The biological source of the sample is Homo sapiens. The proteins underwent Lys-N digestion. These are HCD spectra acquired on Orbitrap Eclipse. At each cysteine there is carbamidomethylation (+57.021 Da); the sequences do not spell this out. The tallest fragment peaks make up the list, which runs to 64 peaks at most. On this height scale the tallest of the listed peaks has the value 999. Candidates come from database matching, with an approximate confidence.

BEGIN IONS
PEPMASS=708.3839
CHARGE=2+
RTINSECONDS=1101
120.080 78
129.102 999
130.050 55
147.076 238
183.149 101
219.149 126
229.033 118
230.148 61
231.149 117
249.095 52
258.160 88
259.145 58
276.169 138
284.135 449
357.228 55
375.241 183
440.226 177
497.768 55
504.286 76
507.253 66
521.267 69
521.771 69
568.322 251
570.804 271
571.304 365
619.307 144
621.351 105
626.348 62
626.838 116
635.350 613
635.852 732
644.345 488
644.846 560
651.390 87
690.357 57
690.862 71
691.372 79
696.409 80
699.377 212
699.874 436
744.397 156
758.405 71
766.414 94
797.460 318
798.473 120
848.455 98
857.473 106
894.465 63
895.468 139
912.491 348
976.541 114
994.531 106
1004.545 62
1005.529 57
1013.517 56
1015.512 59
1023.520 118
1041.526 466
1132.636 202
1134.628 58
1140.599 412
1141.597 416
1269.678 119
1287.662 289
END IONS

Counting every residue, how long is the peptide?
It has 12 residues.

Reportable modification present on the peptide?
No.

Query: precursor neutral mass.
Mass (neutral) 1414.753 Da, computed as (m/z − 1.00728) × 2.

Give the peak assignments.
F immonium = 120.080 | y1-NH3 = 130.050 | y1 = 147.076 | internal TK = 230.148 | b2-H2O = 258.160 | b2-NH3 = 259.145 | b2 = 276.169 | y2 = 284.135 | b3-H2O = 357.228 | b3 = 375.241 | y4 = 440.226 | b4 = 504.286 | y9++ = 521.267 | y9++ isotope = 521.771 | y5 = 568.322 | y10++ = 570.804 | y10++ isotope = 571.304 | b5 = 619.307 | b11-H2O++ = 626.348 | b11-NH3++ = 626.838 | b11++ = 635.350 | b11++ isotope = 635.852 | y11++ = 644.345 | y11++ isotope = 644.846 | y6 = 696.409 | prec-H2O++ = 699.377 | prec-NH3++ = 699.874 | y7 = 797.460 | b7 = 848.455 | y8-H2O = 894.465 | y8-NH3 = 895.468 | y8 = 912.491 | b8 = 976.541 | y9-H2O = 1023.520 | y9 = 1041.526 | b10 = 1132.636 | y10 = 1140.599 | y10 isotope = 1141.597 | b11 = 1269.678 | y11 = 1287.662

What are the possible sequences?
{"KFVEDTKKGVHQ": "very strong, 99%"}

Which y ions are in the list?
y1, y2, y4, y5, y6, y7, y8, y9, y10 and y11.

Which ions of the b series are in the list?
b2, b3, b4, b5, b7, b8, b10 and b11.

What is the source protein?
Carbonyl reductase [NADPH] 1 (CBR1, P16152), residues 174 to 185.

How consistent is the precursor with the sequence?
Calc. m/z 708.3857, error -2.6 ppm.